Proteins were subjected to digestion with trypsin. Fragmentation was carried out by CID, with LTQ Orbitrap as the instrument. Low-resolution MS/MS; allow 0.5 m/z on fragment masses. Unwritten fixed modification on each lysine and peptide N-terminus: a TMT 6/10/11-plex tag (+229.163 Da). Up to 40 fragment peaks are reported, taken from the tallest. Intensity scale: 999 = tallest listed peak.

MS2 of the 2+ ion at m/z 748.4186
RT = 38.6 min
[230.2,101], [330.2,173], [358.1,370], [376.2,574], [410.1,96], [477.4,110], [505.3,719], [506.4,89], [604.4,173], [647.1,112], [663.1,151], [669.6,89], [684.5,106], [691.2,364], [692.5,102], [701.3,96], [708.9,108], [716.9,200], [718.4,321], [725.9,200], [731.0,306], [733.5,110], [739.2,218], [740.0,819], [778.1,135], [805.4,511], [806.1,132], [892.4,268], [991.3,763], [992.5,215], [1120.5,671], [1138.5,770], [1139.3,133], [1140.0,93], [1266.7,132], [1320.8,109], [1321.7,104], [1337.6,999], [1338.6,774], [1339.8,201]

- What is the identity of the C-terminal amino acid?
  Lysine [K].

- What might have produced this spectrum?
  - QFWSNVEK | 99%

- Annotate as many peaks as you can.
  1138.5 (y7), 991.3 (y6), 505.3 (y2 or b2), 1120.5 (b7), 376.2 (y1), 805.4 (y5), 358.1 (b1), 691.2 (b3), 718.4 (y4), 892.4 (b5), 739.2 (prec-H2O++), 330.2 (a1), 604.4 (y3), 663.1 (a3), 1139.3 (y7 M+1), 477.4 (a2), 701.3 (y4-NH3)

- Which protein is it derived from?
  Helicase SRCAP (SRCAP, Q6ZRS2), residues 204 to 211.

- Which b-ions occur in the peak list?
  b1, b3, b5 and b7.

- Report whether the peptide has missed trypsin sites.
  Zero.

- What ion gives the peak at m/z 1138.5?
  What appears at m/z 1138.5 is y7, namely the last 7 residues (FWSNVEK), charge 1+.